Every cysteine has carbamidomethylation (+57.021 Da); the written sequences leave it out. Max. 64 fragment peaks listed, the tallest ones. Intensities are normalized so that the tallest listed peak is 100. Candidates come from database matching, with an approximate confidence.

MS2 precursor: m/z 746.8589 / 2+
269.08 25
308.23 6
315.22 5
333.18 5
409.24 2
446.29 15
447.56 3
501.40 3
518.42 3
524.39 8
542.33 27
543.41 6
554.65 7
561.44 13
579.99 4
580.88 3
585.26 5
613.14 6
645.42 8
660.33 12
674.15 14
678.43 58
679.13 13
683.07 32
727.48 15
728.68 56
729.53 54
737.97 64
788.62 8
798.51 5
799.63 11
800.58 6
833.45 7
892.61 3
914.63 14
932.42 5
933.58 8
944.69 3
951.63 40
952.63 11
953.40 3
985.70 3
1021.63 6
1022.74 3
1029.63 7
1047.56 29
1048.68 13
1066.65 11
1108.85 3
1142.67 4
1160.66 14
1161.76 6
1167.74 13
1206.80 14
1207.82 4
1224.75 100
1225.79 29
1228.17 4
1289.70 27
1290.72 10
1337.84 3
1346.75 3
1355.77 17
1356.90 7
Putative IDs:
1) HMGTDYKVDIEGK	firm
PTMs: none | Monoisotopic mass: 1491.7028 Da | Mass error: +0.3 ppm | Matched intensity: 70% | Bond coverage: 12 of 12 | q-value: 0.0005 | Protein: Chaperone protein DnaK (dnaK, A6QHC3) | Organism: Staphylococcus aureus
Assigned peaks:
mz,ion
1224.75,y11+
737.97,precursor-H2O++
678.43,y12++
951.63,y8+
1047.56,b9+
1225.79,y11+ M+1
1289.70,b11+
542.33,b5+
269.08,b2+
1355.77,y12+
446.29,y4+
1160.66,b10+
1206.80,y11-H2O+
674.15,b12++
914.63,b8-H2O+
561.44,y5+
1167.74,y10+
660.33,y6+
952.63,y8+ M+1
1066.65,y9+
1290.72,b11+ M+1
788.62,y7+
645.42,b11++
933.58,y8-H2O+
1356.90,y12+ M+1
833.45,b7+
1029.63,b9-H2O+
1161.76,b10+ M+1
613.14,y11++
308.23,b3-H2O+
333.18,y3+
315.22,y3-H2O+
932.42,b8+
1207.82,y11-H2O+ M+1
1142.67,b10-H2O+
1337.84,y12-H2O+
1346.75,b12+
409.24,b4-H2O+

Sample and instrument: The origin of the sample is Staphylococcus aureus subsp. aureus str. Newman. Recorded for this sample: strain: Newman; material: cells; medium: chemically defined medium without methionine; treatment: methionine addition after methionine deprivation; dose: 10 mM methionine. Digested with trypsin. MS2 resolution: low (0.5 m/z tolerance).